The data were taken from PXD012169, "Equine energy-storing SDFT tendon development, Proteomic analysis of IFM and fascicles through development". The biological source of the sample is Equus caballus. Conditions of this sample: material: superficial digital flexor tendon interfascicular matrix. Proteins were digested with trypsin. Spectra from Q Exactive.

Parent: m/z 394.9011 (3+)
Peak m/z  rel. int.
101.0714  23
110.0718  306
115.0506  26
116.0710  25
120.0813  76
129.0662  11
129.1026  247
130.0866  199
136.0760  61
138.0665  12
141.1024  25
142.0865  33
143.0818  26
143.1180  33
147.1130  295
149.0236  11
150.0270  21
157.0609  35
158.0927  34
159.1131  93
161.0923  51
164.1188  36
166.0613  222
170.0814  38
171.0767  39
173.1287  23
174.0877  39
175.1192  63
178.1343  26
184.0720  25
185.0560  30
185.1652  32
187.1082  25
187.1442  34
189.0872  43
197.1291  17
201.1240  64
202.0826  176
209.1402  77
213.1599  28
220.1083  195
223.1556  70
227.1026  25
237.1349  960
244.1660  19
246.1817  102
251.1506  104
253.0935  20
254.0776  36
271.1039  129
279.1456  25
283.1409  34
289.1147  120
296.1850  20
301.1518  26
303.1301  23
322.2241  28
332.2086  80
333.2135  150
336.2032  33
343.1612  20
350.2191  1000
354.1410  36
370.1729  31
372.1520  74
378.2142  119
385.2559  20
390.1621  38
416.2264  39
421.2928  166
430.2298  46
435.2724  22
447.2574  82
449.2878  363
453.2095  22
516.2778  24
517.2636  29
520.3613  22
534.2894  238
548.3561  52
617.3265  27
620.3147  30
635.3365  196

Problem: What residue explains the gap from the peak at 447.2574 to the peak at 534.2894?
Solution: It works out to 87.0320, which fits serine (S) (residue mass 87.0320).

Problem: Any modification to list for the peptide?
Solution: Nope.

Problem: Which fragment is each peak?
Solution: Imm-H 110.0718, y1-H2O 129.1026, y1-NH3 130.0866, y1 147.1130, internal-SV-CO 159.1131, internal-TS-CO 161.0923, internal-TS-H2O 171.0767, internal-VT-CO 173.1287, internal-SN-CO 174.0877, internal-SN-H2O 184.0720, internal-IV-CO 185.1652, internal-SV 187.1082, internal-TS 189.0872, internal-VT 201.1240, internal-SN 202.0826, a2 209.1402, internal-IV 213.1599, internal-HI-CO 223.1556, b2 237.1349, y2 246.1817, internal-HI 251.1506, internal-SNS-H2O 271.1039, internal-NSV-H2O 283.1409, internal-SNS 289.1147, internal-NSV 301.1518, internal-TSN 303.1301, a3 322.2241, b3-H2O 332.2086, y3 333.2135, b3 350.2191, internal-TSNS 390.1621, a4 421.2928, y4-NH3 430.2298, y4 447.2574, b4 449.2878, y5-H2O 516.2778, y5-NH3 517.2636, a5 520.3613, y5 534.2894, b5 548.3561, y6-H2O 617.3265, y6 635.3365

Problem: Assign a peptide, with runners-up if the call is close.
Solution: VHIVVTSNSVK, 99%

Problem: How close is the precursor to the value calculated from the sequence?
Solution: Computed m/z 394.8996, giving +3.9 ppm error.

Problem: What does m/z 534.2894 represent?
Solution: At m/z 534.2894 the ion is y5, which denotes the last 5 residues (SNSVK), charge 1+.